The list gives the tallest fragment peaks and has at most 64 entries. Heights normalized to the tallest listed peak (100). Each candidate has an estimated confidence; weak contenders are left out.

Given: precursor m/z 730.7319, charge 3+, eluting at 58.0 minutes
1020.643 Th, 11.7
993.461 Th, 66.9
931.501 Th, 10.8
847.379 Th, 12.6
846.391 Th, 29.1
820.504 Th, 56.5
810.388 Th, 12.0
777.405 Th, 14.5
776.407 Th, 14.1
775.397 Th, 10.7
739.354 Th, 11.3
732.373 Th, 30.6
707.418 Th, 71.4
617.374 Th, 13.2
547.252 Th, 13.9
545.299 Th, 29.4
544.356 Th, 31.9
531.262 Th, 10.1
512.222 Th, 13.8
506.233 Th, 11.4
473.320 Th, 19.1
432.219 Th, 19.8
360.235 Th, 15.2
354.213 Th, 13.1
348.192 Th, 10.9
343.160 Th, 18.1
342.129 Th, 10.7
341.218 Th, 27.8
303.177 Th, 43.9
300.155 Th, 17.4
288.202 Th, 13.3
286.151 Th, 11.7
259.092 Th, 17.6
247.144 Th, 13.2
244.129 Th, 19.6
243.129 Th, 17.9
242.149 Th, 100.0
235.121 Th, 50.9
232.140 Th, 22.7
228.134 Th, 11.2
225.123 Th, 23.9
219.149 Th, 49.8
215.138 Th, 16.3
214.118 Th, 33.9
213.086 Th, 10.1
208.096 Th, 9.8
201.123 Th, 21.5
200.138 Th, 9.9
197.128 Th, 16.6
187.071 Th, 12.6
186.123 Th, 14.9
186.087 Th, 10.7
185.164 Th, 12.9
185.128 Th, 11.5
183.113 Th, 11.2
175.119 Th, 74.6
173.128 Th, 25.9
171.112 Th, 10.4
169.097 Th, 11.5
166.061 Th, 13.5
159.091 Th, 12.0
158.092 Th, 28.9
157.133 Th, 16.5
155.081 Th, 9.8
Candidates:
1. FVPHYNLNANSIIYALKGR, toss-up
2. FVPHYNLNANSILYALKGR, toss-up
Explained peaks, assuming the first: 175.119: y1; 232.140: y2; 360.235: y3; 473.320: y4; 544.356: y5; 707.418: y6; 354.213: y6²⁺; 820.504: y7; 247.144: b2; 158.092: y1-NH3; 219.149: a2; 348.192: internal IYA; 512.222: internal PHYN; 739.354: internal PHYNLN

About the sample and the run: Proteins were proteolysed with trypsin. Ions fragmented via HCD.